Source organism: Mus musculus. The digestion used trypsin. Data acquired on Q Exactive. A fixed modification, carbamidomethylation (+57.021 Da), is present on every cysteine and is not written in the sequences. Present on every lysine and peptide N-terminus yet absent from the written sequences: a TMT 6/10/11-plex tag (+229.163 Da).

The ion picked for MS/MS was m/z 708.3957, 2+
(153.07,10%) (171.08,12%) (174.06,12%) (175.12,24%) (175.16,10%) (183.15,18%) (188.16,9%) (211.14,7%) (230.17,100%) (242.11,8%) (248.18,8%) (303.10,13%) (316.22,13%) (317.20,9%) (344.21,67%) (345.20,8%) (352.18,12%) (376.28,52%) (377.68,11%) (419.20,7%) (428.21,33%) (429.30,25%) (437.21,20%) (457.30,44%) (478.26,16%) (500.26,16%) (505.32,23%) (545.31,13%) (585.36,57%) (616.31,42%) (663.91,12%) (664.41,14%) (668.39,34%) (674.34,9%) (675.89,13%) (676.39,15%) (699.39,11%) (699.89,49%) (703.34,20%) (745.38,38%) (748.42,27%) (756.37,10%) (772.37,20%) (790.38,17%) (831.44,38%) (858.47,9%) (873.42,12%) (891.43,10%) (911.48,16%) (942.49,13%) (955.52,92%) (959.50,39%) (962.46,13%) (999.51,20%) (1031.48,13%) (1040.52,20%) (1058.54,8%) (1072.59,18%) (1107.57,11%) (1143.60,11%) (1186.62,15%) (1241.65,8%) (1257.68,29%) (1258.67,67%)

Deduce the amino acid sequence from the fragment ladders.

The precursor sits at m/z 708.3957 with charge 2+, so the neutral mass is 1414.777 Da.

Here is the y series, read from the C-terminus and starting from water plus a proton (19.018):
y1 376.28: +357.26 = K(+229.16)
y2 505.32: +129.04 = E
y3 668.39: +163.07 = Y
y4 831.44: +163.05 = Y
y5 959.50: +128.06 = Q
y6 1072.59: +113.09 = L/I
Mass difference, last y ion to MH+: 343.19 = N with the terminal +229.16

b fragments, read from the N-terminus, starting with one proton (1.007):
b1 344.21: +343.20 = N with the terminal +229.16
b2 457.30: +113.09 = L/I
b3 585.36: +128.06 = Q
b4 748.42: +163.06 = Y
b5 911.48: +163.06 = Y
b6 1040.52: +129.04 = E
From the end of the b ladder to the whole peptide (MH+, less water): 357.25 = K(+229.16)

We match the spectrum to NIQYYEK, calculated mass 1414.786 Da. Telling L from I takes more than these masses.

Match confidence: 0.99
Annotated peaks: 230.17 (intact tag); 344.21 (b(1)); 585.36 (b(3)); 376.28 (y(1)); 699.89 (parent-NH3^2); 457.30 (b(2)); 959.50 (y(5)); 831.44 (y(4)); 668.39 (y(3)); 748.42 (b(4)); 429.30 (a(2)); 505.32 (y(2)); 1040.52 (b(6)); 1072.59 (y(6)); 911.48 (b(5)); 316.22 (a(1)); 699.39 (parent-H2O^2)